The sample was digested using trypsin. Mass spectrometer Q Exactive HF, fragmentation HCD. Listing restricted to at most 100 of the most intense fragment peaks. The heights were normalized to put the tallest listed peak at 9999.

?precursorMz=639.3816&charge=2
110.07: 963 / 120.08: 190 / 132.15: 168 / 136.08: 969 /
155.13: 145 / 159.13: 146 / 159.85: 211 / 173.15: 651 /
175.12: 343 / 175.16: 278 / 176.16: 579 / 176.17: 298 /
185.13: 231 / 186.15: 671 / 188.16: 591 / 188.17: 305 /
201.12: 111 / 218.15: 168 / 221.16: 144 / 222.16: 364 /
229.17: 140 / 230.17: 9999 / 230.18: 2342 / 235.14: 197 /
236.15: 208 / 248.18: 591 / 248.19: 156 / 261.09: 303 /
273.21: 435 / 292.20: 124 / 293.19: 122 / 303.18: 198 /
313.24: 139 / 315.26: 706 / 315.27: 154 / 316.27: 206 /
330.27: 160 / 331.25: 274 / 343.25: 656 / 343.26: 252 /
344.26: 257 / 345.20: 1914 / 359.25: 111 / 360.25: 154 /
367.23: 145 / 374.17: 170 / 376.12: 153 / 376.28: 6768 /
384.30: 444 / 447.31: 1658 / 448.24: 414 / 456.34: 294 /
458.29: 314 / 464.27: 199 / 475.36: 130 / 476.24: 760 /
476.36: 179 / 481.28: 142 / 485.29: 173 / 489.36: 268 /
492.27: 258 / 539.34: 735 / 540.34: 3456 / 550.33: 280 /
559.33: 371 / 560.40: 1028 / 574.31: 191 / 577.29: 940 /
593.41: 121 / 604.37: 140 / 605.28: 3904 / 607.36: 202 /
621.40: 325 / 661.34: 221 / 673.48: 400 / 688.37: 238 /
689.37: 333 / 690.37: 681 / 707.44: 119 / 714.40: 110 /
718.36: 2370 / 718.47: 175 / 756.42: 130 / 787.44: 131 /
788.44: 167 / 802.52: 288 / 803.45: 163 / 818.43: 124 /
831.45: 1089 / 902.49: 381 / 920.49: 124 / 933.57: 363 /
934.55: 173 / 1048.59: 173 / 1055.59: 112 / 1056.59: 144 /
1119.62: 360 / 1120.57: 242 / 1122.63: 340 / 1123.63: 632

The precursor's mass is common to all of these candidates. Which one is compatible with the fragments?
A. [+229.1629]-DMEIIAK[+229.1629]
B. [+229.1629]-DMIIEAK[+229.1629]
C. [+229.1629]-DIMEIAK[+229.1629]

A

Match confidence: firm
Fragment ions: cleaved tag 230.17, b1 345.20, y1-NH3 359.25, int(MEI) 374.17, y1 376.28, y2 447.31, a2 448.24, b2 476.24, y3 560.40, a3 577.29, b3 605.28, y4 673.48, a4 690.37, b4 718.36, y5 802.52, a5 803.45, b5 831.45, b6 902.49, y6 933.57